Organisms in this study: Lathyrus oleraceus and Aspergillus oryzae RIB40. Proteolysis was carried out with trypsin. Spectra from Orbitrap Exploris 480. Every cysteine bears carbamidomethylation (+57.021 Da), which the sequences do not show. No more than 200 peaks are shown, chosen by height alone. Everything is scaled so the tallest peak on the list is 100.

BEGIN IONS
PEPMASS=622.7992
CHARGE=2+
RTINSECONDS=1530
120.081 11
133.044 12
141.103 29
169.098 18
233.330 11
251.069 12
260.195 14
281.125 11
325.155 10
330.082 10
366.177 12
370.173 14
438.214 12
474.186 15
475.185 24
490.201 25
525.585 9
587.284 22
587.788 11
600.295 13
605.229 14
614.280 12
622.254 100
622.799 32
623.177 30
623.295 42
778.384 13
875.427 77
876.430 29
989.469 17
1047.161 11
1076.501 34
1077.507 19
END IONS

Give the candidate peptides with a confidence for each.
APSNPSCAAELK
Assignment confidence: almost certain
Not ruled out: nothing close

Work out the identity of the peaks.
133.044 (imm. C(cam)), 141.103 (a2), 169.098 (b2), 260.195 (y2), 370.173 (b4), 438.214 (y8²⁺), 587.284 (y11²⁺), 587.788 (y11²⁺+i), 614.280 (prec-NH3²⁺), 622.799 (prec²⁺), 623.295 (prec²⁺+i), 778.384 (y7), 875.427 (y8), 876.430 (y8+i), 989.469 (y9), 1076.501 (y10), 1077.507 (y10+i)

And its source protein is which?
DNA, SC003 (AO090003001458, Q2UIV8, Aspergillus oryzae), residues 143 to 154.

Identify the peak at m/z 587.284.
The ion at m/z 587.284 is y11²⁺, corresponding to the last 11 residues (PSNPSCAAELK), charge 2+.

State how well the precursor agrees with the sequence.
The theoretical value, m/z 622.8006, yields a relative error of -2.3 ppm.

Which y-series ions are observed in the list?
y2, y7, y8, y9, y10 and y11.